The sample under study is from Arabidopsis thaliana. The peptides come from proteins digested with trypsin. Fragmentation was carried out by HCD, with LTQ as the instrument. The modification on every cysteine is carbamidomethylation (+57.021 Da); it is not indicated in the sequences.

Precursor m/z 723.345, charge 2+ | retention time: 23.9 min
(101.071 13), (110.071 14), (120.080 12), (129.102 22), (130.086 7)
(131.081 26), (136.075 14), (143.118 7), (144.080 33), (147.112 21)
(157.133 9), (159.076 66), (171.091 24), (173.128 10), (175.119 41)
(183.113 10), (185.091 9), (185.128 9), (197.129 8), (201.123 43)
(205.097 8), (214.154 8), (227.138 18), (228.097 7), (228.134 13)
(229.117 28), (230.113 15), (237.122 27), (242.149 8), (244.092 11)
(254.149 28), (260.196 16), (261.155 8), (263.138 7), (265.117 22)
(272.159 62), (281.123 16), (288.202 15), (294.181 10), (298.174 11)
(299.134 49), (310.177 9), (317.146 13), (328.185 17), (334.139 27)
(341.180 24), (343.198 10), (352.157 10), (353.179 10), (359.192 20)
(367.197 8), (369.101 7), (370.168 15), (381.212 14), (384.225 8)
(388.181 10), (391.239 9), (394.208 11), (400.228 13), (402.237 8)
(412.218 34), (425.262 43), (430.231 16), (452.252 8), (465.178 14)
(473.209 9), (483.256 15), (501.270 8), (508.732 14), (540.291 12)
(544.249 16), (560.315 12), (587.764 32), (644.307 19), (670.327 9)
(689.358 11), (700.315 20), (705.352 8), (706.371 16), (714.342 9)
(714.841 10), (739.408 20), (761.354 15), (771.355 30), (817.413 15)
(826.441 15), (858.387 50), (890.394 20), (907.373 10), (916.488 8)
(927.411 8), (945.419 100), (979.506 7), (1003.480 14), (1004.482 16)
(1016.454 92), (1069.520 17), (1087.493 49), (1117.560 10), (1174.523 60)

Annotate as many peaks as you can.
175.119 [y1 +R]; 288.202 [y2 +I]; 425.262 [y3 +H]; 540.291 [y4 +D]; 700.315 [y5 +C]; 771.355 [y6 +A]; 858.387 [y7 +S]; 945.419 [y8 +S]; 473.209 [y8(2+)]; 1016.454 [y9 +A]; 508.732 [y9(2+)]; 1087.493 [y10 +A]; 544.249 [y10(2+)]; 1174.523 [y11 +S]; 587.764 [y11(2+)]; 644.307 [y12(2+) +L]; 159.076 [b2 +SA]; 272.159 [b3 +L]; 359.192 [b4 +S]; 430.231 [b5 +A]; 501.270 [b6 +A]; 927.411 [y8-H2O]; 254.149 [b3-H2O]; 341.180 [b4-H2O]; 412.218 [b5-H2O]; 483.256 [b6-H2O]; 131.081 [a2]; 402.237 [a5]; 714.342 [prec-H2O(2+)]; 157.133 [internal AL-CO]; 173.128 [internal LS-CO]; 183.113 [internal LS-H2O]; 185.128 [internal AL]; 201.123 [internal LS]; 230.113 [internal SAA]; 317.146 [internal SAAS]; 343.198 [internal ALSA]; 110.071 [immonium H]; 714.841 [prec-H2O(2+) M+1]

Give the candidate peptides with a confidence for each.
SALSAASSACDHIR
P(correct): 99%

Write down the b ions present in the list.
b2, b3, b4, b5 and b6.